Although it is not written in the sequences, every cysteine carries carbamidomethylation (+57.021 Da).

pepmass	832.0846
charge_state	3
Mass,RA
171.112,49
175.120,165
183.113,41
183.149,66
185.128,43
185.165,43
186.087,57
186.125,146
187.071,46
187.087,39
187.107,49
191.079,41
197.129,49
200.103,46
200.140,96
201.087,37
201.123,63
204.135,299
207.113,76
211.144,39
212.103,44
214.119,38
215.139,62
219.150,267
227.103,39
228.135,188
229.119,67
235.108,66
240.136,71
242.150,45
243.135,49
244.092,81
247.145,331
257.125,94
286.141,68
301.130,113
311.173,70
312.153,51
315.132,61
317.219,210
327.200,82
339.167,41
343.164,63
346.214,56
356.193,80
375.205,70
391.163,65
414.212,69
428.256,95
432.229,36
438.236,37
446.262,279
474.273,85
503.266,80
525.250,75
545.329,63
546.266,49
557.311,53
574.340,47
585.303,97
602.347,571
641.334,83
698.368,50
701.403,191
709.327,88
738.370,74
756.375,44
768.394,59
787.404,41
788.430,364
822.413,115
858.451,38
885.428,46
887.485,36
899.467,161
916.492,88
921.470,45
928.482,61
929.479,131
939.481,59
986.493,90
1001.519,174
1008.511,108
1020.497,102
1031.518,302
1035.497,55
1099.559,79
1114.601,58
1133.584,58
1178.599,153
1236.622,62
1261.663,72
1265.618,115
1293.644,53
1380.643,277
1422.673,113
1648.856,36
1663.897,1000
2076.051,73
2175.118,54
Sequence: VFVQGAVWNIDSFDQWGVELGK [0.99]
Modified residues: none; Chemical formula: C117H168N28O33; Matched intensity: 58%; Bond coverage: 17 of 21; Protein match: Glucose-6-phosphate isomerase (pgi, A0ABY3Z9F7)
What each peak is: [(204.135, "y2"), (317.219, "y3"), (446.262, "y4"), (545.329, "y5"), (602.347, "y6"), (788.430, "y7"), (916.492, "y8"), (1031.518, "y9"), (1178.599, "y10"), (1265.618, "y11"), (1380.643, "y12"), (247.145, "b2"), (346.214, "b3"), (474.273, "b4"), (701.403, "b7"), (887.485, "b8"), (1001.519, "b9"), (1114.601, "b10"), (186.125, "y2-H2O"), (187.107, "y2-NH3"), (428.256, "y4-H2O"), (899.467, "y8-NH3"), (738.370, "y13-H2O^2"), (585.303, "b6-NH3"), (219.150, "a2"), (171.112, "int(AV)"), (186.087, "int(QG)"), (200.140, "int(VQ-CO)"), (201.123, "int(ID-CO)"), (207.113, "int(SF-CO)"), (215.139, "int(EL-CO)"), (228.135, "int(VQ)"), (229.119, "int(ID)"), (235.108, "int(SF)"), (243.135, "int(EL)"), (244.092, "int(DQ)"), (257.125, "int(QGA)"), (286.141, "int(GVE)"), (301.130, "int(WN)"), (343.164, "int(NID)"), (356.193, "int(VQGA)"), (375.205, "int(FVQ)"), (391.163, "int(FDQ)"), (414.212, "int(WNI)")]

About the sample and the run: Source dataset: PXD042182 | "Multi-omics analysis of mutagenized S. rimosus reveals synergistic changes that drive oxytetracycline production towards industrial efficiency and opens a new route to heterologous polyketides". In terms of species, the sample is from Streptomyces rimosus subsp. rimosus. Conditions of this sample: material: cells. Proteins were cut into peptides with trypsin. Acquisition instrument: Q Exactive HF. Multiply charged fragments may be listed at their singly charged m/z, since the data were charge-deconvoluted.